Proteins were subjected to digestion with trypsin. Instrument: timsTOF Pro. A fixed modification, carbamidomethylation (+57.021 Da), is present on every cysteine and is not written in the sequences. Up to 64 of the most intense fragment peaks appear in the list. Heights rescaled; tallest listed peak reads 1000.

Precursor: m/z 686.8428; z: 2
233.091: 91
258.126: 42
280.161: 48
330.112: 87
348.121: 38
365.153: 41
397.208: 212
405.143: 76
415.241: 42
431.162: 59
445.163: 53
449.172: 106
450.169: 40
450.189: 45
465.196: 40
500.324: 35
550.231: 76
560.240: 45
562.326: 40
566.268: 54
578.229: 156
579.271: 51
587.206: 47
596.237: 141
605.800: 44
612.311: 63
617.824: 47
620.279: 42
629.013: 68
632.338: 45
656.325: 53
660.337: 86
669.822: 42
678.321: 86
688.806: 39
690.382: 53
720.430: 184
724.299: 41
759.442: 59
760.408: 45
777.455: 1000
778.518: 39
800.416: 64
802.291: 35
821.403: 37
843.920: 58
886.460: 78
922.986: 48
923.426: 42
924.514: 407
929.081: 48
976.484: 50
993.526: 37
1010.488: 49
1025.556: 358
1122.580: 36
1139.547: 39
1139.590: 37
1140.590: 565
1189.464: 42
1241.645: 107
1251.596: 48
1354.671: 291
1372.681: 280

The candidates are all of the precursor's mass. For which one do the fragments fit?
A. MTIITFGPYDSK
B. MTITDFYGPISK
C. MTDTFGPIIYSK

The answer is MTDTFGPIIYSK, option C. Match counts for b and y ions: 4 for A, 4 for B and 13 for C.

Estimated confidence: 99%
Fragment annotation:
b2 233.09
b3-H2O 330.11
b3 348.12
y3 397.21
b4-H2O 431.16
b4 449.17
int. TDTF 465.20
b5-H2O 578.23
b5 596.24
y11-H2O++ 612.31
precursor-NH3++ 678.32
y6 720.43
y7-H2O 759.44
y7 777.46
y8 924.51
b9 976.48
y9 1025.56
y10-H2O 1122.58
b10 1139.55
y10 1140.59
y11 1241.65
precursor 1372.68